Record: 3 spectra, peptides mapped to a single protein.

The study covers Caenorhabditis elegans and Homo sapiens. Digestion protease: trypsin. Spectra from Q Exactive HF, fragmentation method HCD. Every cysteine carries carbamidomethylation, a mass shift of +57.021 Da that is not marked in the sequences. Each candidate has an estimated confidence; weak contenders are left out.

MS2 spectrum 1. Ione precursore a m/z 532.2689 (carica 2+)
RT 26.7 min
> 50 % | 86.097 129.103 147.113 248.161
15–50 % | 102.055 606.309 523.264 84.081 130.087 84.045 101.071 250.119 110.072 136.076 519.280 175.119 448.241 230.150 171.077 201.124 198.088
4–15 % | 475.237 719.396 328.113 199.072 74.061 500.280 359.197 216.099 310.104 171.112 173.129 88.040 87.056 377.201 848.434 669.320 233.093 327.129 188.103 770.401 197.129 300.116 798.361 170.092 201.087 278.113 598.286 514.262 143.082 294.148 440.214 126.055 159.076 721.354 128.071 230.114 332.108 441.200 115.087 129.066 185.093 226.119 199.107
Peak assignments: 147.113 y1 +K, 248.161 y2 +T, 377.201 y3 +E, 448.241 y4 +A, 519.280 y5 +A, 606.309 y6 +S, 719.396 y7 +L, 848.434 y8 +E, 216.099 b2 +QS, 129.103 y1-H2O, 130.087 y1-NH3, 230.150 y2-H2O, 359.197 y3-H2O, 198.088 b2-H2O, 199.072 b2-NH3, 327.129 b3-H2O, 328.113 b3-NH3, 440.214 b4-H2O, 441.200 b4-NH3, 598.286 b6-H2O, 669.320 b7-H2O, 798.361 b8-H2O, 101.071 a1, 188.103 a2, 523.264 precursor-H2O 2+, 115.087 int AA-CO, 143.082 int AA, 159.076 int SA, 173.129 int LS-CO, 201.087 int AE, 201.124 int LS, 230.114 int SAA, 74.061 immonium T, 84.045 immonium E-H2O, 84.081 immonium K-NH3, 86.097 immonium L/I, 102.055 immonium E
Proposed peptides:
* QSELSAAETK | 99%

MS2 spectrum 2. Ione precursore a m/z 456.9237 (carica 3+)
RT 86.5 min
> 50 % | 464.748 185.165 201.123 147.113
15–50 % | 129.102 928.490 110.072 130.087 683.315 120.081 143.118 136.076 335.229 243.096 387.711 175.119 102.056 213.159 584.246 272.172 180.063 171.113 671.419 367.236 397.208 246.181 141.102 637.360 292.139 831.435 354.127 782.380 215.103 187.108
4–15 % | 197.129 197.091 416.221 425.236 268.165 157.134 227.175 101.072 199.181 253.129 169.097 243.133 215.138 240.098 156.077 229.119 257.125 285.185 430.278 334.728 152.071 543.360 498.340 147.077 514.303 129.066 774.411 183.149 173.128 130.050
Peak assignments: 147.113 y1 +K, 246.181 y2 +V, 173.128 y3 2+ +V, 637.360 y5 +YE, 774.411 y6 +H, 387.711 y6 2+, 831.435 y7 +G, 416.221 y7 2+, 928.490 y8 +P, 464.748 y8 2+, 213.159 b2 +IV, 129.102 y1-H2O, 130.087 y1-NH3, 185.165 a2, 268.165 int IPG, 292.139 int PGH, 425.236 int VDIP, 584.246 int PGHYE, 683.315 int PGHYEV, 102.056 immonium E, 110.072 immonium H, 136.076 immonium Y
Proposed peptides:
* IVDIPGHYEVVK | 99%

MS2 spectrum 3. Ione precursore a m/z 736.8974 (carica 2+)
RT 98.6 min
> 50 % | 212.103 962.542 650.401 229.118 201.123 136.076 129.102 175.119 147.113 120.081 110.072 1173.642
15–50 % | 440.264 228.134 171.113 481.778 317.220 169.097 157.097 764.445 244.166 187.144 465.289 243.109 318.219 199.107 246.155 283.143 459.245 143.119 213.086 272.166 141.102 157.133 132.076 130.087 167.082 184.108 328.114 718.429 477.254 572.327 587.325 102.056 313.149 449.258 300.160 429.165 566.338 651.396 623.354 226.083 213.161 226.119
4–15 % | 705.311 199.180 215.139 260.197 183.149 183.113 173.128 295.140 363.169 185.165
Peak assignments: 175.119 y1 +R, 440.264 y4 +PAP, 650.401 y6 +PL, 764.445 y7 +N, 962.542 y9 +PT, 481.778 y9 2+, 1173.642 y11 +PN, 587.325 y11 2+, 229.118 b2 +DL, 300.160 b3 +A, 201.123 a2, 272.166 a3, 283.143 int APN, 295.140 int NPT-H2O, 313.149 int NPT
Proposed peptides:
* DLAPNPTNPLPAPR | 99%

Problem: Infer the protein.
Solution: Structural maintenance of chromosomes protein 4 (smc-4, Q20060, Caenorhabditis elegans).